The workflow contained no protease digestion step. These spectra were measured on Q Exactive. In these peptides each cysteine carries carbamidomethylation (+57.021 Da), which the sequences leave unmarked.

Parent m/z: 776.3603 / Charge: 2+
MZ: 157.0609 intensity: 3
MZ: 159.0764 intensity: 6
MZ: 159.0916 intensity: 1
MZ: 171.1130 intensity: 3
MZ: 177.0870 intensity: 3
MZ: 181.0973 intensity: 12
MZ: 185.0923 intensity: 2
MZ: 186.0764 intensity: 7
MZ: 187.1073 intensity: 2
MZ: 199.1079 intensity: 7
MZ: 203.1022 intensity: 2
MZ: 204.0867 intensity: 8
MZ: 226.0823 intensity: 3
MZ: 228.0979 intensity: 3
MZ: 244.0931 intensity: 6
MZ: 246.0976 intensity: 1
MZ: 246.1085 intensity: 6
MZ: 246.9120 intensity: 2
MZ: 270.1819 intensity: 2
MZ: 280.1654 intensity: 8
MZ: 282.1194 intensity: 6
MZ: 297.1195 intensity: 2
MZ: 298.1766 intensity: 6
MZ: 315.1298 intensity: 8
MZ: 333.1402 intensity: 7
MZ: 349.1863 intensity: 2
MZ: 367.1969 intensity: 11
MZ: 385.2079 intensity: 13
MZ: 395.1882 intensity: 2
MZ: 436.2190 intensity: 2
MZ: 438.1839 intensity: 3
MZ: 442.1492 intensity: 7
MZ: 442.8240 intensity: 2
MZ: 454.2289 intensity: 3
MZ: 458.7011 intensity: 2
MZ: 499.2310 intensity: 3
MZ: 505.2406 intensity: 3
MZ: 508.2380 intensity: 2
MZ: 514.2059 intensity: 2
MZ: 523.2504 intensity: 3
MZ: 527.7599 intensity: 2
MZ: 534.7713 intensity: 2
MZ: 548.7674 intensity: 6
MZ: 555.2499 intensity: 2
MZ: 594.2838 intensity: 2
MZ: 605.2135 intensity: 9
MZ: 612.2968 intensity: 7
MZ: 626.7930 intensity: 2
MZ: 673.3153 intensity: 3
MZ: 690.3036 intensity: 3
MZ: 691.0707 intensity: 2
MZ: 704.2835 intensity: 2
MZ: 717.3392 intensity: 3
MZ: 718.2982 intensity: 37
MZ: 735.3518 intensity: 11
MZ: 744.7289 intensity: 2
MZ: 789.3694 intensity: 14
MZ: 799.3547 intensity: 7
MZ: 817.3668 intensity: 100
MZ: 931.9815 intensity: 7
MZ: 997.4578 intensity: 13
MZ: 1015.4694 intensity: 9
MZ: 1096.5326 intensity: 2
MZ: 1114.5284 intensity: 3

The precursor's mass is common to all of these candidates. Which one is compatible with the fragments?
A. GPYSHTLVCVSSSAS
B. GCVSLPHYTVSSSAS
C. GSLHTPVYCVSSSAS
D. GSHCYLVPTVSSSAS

Option D: GSHCYLVPTVSSSAS.

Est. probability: 0.99
Fragment assignments:
ion	m/z
y2	177.0870
y5	438.1839
y8	735.3518
b3	282.1194
b4	442.1492
b5	605.2135
b6	718.2982
b7	817.3668
b9	1015.4694
b9^2	508.2380
b10	1114.5284
y2-H2O	159.0764
y3-H2O	246.1085
y4-H2O	333.1402
y8-H2O	717.3392
b7-H2O	799.3547
b9-H2O	997.4578
b9-H2O^2	499.2310
b10-H2O	1096.5326
b10-H2O^2	548.7674
a6	690.3036
a7	789.3694
int. PT-CO	171.1130
int. PT-H2O	181.0973
int. VS	187.1073
int. PT	199.1079
int. VPT-H2O	280.1654
int. VPT	298.1766
int. PTVS	385.2079